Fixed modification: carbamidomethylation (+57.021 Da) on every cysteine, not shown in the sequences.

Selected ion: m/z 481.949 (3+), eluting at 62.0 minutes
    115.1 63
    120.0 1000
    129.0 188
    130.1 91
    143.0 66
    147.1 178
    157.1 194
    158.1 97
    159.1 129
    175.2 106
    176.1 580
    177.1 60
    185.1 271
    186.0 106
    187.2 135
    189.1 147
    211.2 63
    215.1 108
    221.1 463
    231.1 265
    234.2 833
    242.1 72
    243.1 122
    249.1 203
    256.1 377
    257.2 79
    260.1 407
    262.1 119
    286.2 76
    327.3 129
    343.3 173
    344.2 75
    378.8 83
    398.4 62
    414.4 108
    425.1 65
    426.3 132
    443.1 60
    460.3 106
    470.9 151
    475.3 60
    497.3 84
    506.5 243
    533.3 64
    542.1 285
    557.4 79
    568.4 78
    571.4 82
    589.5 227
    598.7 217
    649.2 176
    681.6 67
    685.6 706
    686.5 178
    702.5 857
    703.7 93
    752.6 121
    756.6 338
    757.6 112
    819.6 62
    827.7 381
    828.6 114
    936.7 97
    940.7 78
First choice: FTLAALAAPGRDIK
Conf.: high, 99%
PTMs: none
Elemental formula: C66H110N18O18
Share of listed intensity explained: 50%
Backbone bonds with an ion: 9 of 13
Taxon: Methylorubrum extorquens
Order not fixed by the main ion series: F1-T2, P9-D12
What each peak is: [(120.0, "immonium F"), (147.1, "y1"), (221.1, "a2"), (231.1, "b2-H2O"), (243.1, "y2-NH3"), (249.1, "b2"), (260.1, "y2"), (343.3, "y6^2"), (378.8, "y7^2"), (414.4, "y8^2"), (470.9, "y9^2"), (506.5, "y10^2"), (542.1, "y11^2"), (571.4, "y5-NH3"), (589.5, "y12-H2O^2 or a6"), (598.7, "y12^2"), (649.2, "y13^2 or b13^2"), (685.6, "y6"), (686.5, "y6 M+1"), (756.6, "y7"), (757.6, "y7 M+1"), (827.7, "y8"), (828.6, "y8 M+1"), (940.7, "y9")]

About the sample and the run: The sample under study is from Methylorubrum extorquens PA1. Sample details: strain: PA1; material: bacterial cells. Enzymatic digestion was performed using trypsin. Spectra from Orbitrap Fusion, fragmentation method HCD. Fragment tolerance: 0.5 m/z.